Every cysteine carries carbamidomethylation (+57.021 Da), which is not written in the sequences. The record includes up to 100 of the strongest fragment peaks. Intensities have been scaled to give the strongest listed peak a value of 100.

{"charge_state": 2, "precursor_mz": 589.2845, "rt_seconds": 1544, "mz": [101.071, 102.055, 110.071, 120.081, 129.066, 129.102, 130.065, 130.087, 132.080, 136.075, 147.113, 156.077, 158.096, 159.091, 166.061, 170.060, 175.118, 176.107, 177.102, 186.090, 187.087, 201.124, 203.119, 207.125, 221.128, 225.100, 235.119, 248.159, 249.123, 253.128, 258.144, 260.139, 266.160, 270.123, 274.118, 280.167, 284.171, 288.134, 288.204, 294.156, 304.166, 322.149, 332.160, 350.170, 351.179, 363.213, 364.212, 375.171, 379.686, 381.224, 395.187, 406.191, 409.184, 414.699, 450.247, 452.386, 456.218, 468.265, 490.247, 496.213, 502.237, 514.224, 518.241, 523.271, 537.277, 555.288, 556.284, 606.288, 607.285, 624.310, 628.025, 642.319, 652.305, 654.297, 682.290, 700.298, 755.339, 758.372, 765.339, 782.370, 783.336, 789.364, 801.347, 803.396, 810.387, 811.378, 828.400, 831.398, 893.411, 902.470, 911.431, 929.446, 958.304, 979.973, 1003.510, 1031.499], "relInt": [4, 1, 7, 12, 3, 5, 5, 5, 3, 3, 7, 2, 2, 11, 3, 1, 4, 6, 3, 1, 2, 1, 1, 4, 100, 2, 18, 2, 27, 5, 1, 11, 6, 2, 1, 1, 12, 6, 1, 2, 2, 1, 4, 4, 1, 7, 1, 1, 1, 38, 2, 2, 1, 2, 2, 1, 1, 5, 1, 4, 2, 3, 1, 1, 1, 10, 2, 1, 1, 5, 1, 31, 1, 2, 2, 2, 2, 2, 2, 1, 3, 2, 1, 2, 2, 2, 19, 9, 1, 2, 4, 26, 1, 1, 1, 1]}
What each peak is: y_1 +K = 147.113 | y_2 +H = 284.171 | y_3 +P = 381.224 | y_5 +SS = 555.288 | y_6 +S = 642.319 | y_7 +W = 828.400 | y_7^2 = 414.699 | y_8 +T = 929.446 | b_2 +TF = 249.123 | b_3 +T = 350.170 | y_1-H2O = 129.102 | y_1-NH3 = 130.087 | y_2-H2O = 266.160 | y_3-H2O = 363.213 | y_4-H2O = 450.247 | y_5-H2O = 537.277 | y_6-H2O = 624.310 | y_7-H2O = 810.387 | y_7-NH3 = 811.378 | y_7-NH3^2 = 406.191 | y_8-H2O = 911.431 | y_8-H2O^2 = 456.218 | b_3-H2O = 332.160 | b_4-H2O = 518.241 | a_2 = 221.128 | int PH-CO = 207.125 | int PH = 235.119 | int TW-CO = 260.139 | int TW-H2O = 270.123 | int WS = 274.118 | int TW = 288.134 | int SPH = 322.149 | int SSPH = 409.184 | immonium H = 110.071 | immonium F = 120.081 | immonium W = 159.091
Match: TFTWSSSPHK
Assignment confidence: secure
Bond coverage: 7 of 9; Neutral mass: 1176.554 Da; Order not fixed by the main ion series: T1-F2

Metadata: The spectra were recorded with HCD fragmentation. The peptides are synthetic standards.